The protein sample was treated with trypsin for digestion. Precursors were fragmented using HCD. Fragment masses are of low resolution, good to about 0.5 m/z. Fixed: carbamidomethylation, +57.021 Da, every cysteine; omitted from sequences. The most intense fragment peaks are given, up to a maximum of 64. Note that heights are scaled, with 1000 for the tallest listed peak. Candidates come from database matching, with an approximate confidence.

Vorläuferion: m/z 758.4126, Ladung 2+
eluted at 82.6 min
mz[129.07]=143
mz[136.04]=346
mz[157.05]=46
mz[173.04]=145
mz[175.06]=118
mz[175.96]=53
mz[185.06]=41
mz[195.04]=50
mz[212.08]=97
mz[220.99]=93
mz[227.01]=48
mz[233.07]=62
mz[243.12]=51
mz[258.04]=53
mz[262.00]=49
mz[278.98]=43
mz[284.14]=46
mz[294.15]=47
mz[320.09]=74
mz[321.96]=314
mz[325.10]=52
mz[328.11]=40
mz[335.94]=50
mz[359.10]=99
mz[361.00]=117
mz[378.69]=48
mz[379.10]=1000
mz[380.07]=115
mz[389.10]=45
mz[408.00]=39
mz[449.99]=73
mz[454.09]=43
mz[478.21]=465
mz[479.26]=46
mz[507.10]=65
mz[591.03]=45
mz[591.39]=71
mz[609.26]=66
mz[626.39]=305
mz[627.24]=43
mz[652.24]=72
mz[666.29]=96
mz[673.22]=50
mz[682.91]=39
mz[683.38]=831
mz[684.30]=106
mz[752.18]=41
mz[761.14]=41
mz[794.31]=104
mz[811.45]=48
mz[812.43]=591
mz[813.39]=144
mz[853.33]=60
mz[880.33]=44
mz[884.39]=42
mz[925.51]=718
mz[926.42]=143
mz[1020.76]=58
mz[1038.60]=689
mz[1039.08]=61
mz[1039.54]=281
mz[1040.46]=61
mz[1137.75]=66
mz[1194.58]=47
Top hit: [+43.0058]-DYGVLLEGPGLALR
ID confidence: moderate, 80%
Alternative assignments: -
Observed mass: 1514.811 Da
Identified fragments:
mz[129.07]=143 ?
mz[136.04]=346 imm(Y)
mz[157.05]=46 y1-H2O
mz[173.04]=145 ?
mz[175.06]=118 y1
mz[175.96]=53 ?
mz[185.06]=41 ?
mz[195.04]=50 ?
mz[212.08]=97 ?
mz[220.99]=93 ?
mz[227.01]=48 ?
mz[233.07]=62 ?
mz[243.12]=51 ?
mz[258.04]=53 ?
mz[262.00]=49 ?
mz[278.98]=43 ?
mz[284.14]=46 ?
mz[294.15]=47 a2
mz[320.09]=74 ?
mz[321.96]=314 b2
mz[325.10]=52 ?
mz[328.11]=40 ?
mz[335.94]=50 ?
mz[359.10]=99 y3
mz[361.00]=117 b3-H2O
mz[378.69]=48 ?
mz[379.10]=1000 b3
mz[380.07]=115 b3 isotope
mz[389.10]=45 ?
mz[408.00]=39 ?
mz[449.99]=73 ?
mz[454.09]=43 ?
mz[478.21]=465 b4
mz[479.26]=46 b4 isotope
mz[507.10]=65 ?
mz[591.03]=45 ?
mz[591.39]=71 b5
mz[609.26]=66 y6-NH3
mz[626.39]=305 y6
mz[627.24]=43 y6 isotope
mz[652.24]=72 ?
mz[666.29]=96 y7-NH3
mz[673.22]=50 ?
mz[682.91]=39 ?
mz[683.38]=831 y7
mz[684.30]=106 y7 isotope
mz[752.18]=41 ?
mz[761.14]=41 ?
mz[794.31]=104 ?
mz[811.45]=48 ?
mz[812.43]=591 y8
mz[813.39]=144 y8 isotope
mz[853.33]=60 ?
mz[880.33]=44 ?
mz[884.39]=42 ?
mz[925.51]=718 y9
mz[926.42]=143 y9 isotope
mz[1020.76]=58 ?
mz[1038.60]=689 y10
mz[1039.08]=61 ?
mz[1039.54]=281 ?
mz[1040.46]=61 ?
mz[1137.75]=66 y11
mz[1194.58]=47 ?